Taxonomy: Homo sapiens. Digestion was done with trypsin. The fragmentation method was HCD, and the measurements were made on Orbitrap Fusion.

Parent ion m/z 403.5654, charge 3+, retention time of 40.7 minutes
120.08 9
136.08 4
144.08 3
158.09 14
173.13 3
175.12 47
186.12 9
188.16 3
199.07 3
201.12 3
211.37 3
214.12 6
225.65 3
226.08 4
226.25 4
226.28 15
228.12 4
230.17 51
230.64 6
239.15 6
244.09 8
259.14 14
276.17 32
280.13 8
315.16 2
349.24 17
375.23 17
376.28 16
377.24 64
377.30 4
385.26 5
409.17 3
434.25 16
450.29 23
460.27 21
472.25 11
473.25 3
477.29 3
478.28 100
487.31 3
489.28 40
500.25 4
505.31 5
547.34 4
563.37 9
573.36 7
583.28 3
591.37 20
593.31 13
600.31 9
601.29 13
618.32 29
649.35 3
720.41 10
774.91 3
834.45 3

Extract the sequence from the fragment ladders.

The precursor appears at m/z 403.5654 with charge 3+; its neutral mass is 1207.674 Da.

The y series goes from the C-terminus, and its starting value is water plus a proton (19.018):
y1 175.12: +156.10 = R
y2 276.17: +101.05 = T
y3 375.23: +99.06 = V
y4 489.28: +114.05 = N
y5 618.32: +129.04 = E
MH+ - last y ion: 590.36 = a gap, left open

b series, N-terminal residue first, counted from a proton (1.007):
b1 377.24: +376.23 = F with the terminal +229.16
b2 478.28: +101.04 = T
b3 591.37: +113.09 = L/I
b4 720.41: +129.04 = E
b5 834.45: +114.04 = N
What remains between the final b ion and the whole peptide (MH+, less water)? 356.22 = a gap, left open

With a calculated mass of 1207.676 Da, [TMT6plex]-FTIENVTR is the matched peptide. Note that the steps do not separate L from I.

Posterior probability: 99%
Peak annotations:
478.28 b2
377.24 b1
230.17 intact tag
175.12 y1
489.28 y4
276.17 y2
618.32 y5
450.29 a2
460.27 b2-H2O
591.37 b3
375.23 y3
349.24 a1
259.14 y2-NH3
158.09 y1-NH3
601.29 y5-NH3
472.25 y4-NH3
720.41 b4
563.37 a3
600.31 y5-H2O
120.08 Imm-F
186.12 internal-NV-CO
244.09 internal-EN
573.36 b3-H2O
214.12 internal-NV
226.08 internal-EN-H2O
834.45 b5
173.13 internal-VT-CO
201.12 internal-VT